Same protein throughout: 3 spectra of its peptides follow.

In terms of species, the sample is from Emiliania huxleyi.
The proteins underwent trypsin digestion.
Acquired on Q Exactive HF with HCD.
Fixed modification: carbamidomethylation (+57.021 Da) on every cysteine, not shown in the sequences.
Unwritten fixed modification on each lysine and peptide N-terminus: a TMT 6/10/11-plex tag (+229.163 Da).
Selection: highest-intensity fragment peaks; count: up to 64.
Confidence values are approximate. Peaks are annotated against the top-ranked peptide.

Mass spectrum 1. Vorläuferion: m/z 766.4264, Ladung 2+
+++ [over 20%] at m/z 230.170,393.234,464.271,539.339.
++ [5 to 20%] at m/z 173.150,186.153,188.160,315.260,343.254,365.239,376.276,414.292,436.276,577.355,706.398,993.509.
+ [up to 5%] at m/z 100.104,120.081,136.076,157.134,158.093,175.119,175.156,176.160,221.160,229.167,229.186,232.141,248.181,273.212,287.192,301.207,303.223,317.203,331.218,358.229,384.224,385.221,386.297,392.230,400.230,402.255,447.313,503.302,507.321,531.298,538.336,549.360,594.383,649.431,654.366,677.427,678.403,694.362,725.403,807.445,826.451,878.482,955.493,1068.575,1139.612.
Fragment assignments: 136.08 [imm. Y]; 230.17 [intact tag]; 365.24 [a1]; 376.28 [y1]; 393.23 [b1]; 436.28 [a2]; 464.27 [b2]; 539.34 [y2]; 549.36 [a3]; 577.36 [b3]; 654.37 [y3]; 678.40 [a4]; 706.40 [b4]; 725.40 [y4]; 807.45 [b5]; 826.45 [y5]; 878.48 [b6]; 955.49 [y6]; 993.51 [b7]; 1068.58 [y7]; 1139.61 [y8]
Rank 1: YAIETADYK (almost certain, 99%)

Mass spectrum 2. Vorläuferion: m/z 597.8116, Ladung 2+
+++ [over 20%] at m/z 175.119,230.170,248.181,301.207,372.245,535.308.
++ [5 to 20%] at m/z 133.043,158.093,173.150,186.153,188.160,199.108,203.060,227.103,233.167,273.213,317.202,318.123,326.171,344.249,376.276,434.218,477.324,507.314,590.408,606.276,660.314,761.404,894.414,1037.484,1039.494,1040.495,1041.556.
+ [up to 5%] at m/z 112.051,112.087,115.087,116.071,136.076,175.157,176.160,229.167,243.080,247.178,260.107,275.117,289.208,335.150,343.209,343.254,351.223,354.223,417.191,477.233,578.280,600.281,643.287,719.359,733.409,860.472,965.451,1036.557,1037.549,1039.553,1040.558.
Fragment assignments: 112.09 [imm. R-NH3]; 133.04 [imm. C(cam)]; 136.08 [imm. Y]; 158.09 [y1-NH3]; 175.12 [y1]; 230.17 [intact tag]; 273.21 [a1]; 301.21 [b1]; 318.12 [y2-NH3]; 326.17 [int PEV]; 335.15 [y2]; 344.25 [a2]; 372.25 [b2]; 417.19 [y3-NH3]; 434.22 [y3]; 507.31 [a3]; 535.31 [b3]; 643.29 [y5-NH3]; 660.31 [y5]; 733.41 [a5]; 761.40 [b5]; 860.47 [b6]; 894.41 [y7]
Rank 1: AAYPEVCR (almost certain, 99%)

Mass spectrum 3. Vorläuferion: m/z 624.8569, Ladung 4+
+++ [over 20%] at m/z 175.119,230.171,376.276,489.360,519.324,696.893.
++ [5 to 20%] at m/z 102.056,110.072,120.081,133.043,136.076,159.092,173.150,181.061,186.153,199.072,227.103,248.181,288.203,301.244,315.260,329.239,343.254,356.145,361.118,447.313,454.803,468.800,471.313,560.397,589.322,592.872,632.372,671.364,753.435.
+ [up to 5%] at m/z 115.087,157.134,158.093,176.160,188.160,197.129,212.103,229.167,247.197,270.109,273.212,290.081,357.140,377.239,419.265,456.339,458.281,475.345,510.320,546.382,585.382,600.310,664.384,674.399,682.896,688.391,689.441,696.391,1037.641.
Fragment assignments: 102.06 [imm. E]; 133.04 [imm. C(cam)]; 136.08 [imm. Y]; 230.17 [intact tag]; 356.15 [int PEE]; 361.12 [int ACE]; 376.28 [y1]; 419.27 [b3++]; 468.80 [b4++]; 489.36 [y2]; 510.32 [b5-H2O++]; 519.32 [b5++]; 560.40 [y3]; 632.37 [b7++]; 689.44 [y4]; 696.89 [b8++]; 753.44 [b9++]; 1037.64 [b5]
Rank 1: KYSVTPEELAACEALK (almost certain, 99%)

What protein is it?
Uncharacterized protein (EMIHUDRAFT_447695, R1EIN3).

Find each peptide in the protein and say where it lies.
YAIETADYK (173-181), AAYPEVCR (201-208), KYSVTPEELAACEALK (469-484).

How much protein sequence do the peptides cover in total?
7%, that is 33 of 484 residues.